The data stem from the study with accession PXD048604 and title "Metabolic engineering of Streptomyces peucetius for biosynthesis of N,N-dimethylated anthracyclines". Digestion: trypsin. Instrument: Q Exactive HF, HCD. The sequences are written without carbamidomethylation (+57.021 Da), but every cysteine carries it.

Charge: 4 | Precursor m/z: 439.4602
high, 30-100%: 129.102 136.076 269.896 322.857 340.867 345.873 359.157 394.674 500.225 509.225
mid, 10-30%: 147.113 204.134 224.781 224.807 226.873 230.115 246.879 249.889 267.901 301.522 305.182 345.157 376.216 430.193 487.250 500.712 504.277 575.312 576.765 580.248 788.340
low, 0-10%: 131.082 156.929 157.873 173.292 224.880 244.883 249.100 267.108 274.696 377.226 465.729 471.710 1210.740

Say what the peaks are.
147.11 -> y1+, 204.13 -> y2+, 305.18 -> y3+, 376.22 -> y4+, 504.28 -> y5+, 575.31 -> y6+, 267.11 -> b2+, 580.25 -> b6+, 359.16 -> b7++, 788.34 -> b8+, 394.67 -> b8++, 430.19 -> b9++, 509.23 -> b11++, 129.10 -> y1-H2O+, 487.25 -> y5-NH3+, 249.10 -> b2-H2O+, 471.71 -> b10-H2O++, 500.23 -> b11-H2O++, 500.71 -> b11-NH3++, 230.12 -> internal ATG, 136.08 -> Y immonium

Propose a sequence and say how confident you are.
#1 HEQGAGHAATGYAQATGK [0.99]